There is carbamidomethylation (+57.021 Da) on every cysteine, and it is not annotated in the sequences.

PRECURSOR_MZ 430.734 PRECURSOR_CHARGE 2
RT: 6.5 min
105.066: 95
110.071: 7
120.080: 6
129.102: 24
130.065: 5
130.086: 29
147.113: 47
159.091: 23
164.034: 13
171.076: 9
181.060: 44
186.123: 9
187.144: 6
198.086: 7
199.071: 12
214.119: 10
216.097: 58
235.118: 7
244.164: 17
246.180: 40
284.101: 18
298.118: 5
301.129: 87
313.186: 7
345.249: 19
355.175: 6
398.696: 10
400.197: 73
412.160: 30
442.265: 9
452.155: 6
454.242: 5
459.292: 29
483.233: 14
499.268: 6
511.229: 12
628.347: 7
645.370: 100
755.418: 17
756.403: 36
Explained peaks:
m/z 645.370: y5
m/z 301.129: int. WN
m/z 400.197: int. WNV
m/z 216.097: b2
m/z 147.113: y1
m/z 246.180: y2
m/z 756.403: y6-NH3
m/z 130.086: y1-NH3
m/z 459.292: y4
m/z 129.102: y1-H2O
m/z 159.091: imm(W)
m/z 345.249: y3
m/z 199.071: b2-NH3
m/z 214.119: int. NV
m/z 442.265: y4-NH3
m/z 186.123: int. NV-CO
m/z 313.186: int. NVV
m/z 198.086: b2-H2O
m/z 628.347: y5-NH3
m/z 499.268: int. WNVV
Candidates: {"SQWNVVK": "99%"}
Formula: C39H61N11O11; Intensity explained: 66%; Bond coverage: 5 of 6; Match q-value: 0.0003; Observed mass: 859.453 Da; Order not shown by the fragments: S1-Q2

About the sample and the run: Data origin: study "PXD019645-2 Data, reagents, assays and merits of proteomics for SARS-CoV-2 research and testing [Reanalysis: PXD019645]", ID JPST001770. For digestion, trypsin was used. The instrument was Orbitrap Fusion Lumos.